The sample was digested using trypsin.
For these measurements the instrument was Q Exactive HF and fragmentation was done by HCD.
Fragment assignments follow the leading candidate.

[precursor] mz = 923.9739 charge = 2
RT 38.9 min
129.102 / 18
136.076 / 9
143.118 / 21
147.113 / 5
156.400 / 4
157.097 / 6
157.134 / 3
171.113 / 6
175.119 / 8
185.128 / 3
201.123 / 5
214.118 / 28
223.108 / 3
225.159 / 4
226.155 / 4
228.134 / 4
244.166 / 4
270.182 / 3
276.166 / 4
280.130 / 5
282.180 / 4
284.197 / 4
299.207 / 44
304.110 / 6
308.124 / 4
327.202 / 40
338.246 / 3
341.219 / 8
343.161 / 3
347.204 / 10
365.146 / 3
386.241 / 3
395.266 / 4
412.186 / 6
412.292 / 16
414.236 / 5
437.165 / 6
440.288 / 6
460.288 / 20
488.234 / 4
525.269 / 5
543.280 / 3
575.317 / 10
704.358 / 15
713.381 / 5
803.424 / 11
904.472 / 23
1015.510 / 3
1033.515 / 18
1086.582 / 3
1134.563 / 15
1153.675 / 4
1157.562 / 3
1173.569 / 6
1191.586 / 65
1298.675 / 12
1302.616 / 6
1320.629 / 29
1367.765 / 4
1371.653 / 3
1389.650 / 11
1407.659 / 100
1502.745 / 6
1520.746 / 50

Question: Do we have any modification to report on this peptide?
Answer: Modifications to report: none.

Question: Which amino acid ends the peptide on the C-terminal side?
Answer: R (arginine).

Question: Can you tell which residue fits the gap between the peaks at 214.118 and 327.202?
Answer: For a gap of 113.084, the match is leucine or isoleucine (L/I), with residue mass 113.084.

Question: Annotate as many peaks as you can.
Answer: 175.119 = y1, 276.166 = y2, 347.204 = y3, 460.288 = y4, 575.317 = y5, 704.358 = y6, 803.424 = y7, 904.472 = y8, 1033.515 = y9, 1134.563 = y10, 1191.586 = y11, 1320.629 = y12, 1407.659 = y13, 1520.746 = y14, 157.097 = b2, 214.118 = b3, 327.202 = b4, 440.288 = b5, 713.381 = b8, 1015.510 = y9-H2O, 1173.569 = y11-H2O, 1302.616 = y12-H2O, 1389.650 = y13-H2O, 1502.745 = y14-H2O, 129.102 = a2, 299.207 = a4, 412.292 = a5, 143.118 = int GI-CO, 157.134 = int IA-CO, 171.113 = int GI, 185.128 = int IA, 201.123 = int IS, 270.182 = int VGI, 284.197 = int GII

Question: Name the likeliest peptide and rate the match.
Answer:
1. GVGIISEGTETVEDIATR: 99%